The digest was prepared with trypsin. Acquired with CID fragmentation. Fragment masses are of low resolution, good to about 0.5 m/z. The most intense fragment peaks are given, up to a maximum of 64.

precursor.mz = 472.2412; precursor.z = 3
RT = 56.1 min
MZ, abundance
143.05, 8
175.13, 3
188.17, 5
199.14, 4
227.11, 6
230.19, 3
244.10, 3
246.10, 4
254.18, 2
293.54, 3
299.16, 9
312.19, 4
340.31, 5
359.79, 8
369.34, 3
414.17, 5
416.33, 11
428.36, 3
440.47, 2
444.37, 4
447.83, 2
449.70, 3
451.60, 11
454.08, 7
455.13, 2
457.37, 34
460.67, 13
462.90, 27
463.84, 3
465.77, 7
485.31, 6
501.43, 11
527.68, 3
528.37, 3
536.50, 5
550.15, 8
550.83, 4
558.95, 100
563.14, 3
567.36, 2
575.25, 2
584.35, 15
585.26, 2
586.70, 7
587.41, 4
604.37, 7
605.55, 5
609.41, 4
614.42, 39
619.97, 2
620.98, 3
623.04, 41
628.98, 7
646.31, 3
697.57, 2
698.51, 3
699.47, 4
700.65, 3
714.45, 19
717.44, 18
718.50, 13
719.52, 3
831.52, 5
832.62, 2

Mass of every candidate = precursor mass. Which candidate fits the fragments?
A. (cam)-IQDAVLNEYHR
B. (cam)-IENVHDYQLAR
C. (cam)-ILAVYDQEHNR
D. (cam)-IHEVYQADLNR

It's A: (cam)-IQDAVLNEYHR. Matched ions (b and y): 17 for A, 10 for B, 4 for C and 8 for D.

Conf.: 90%
Fragment annotation:
558.95  y9²⁺
623.04  y10²⁺
584.35  b5
416.33  y6²⁺
501.43  y8²⁺
299.16  b2
359.79  y5²⁺
604.37  y4
465.77  y7²⁺
485.31  b4
831.52  y6
414.17  b3
312.19  y2
175.13  y1
585.26  b5 M+1
832.62  y6 M+1
697.57  b6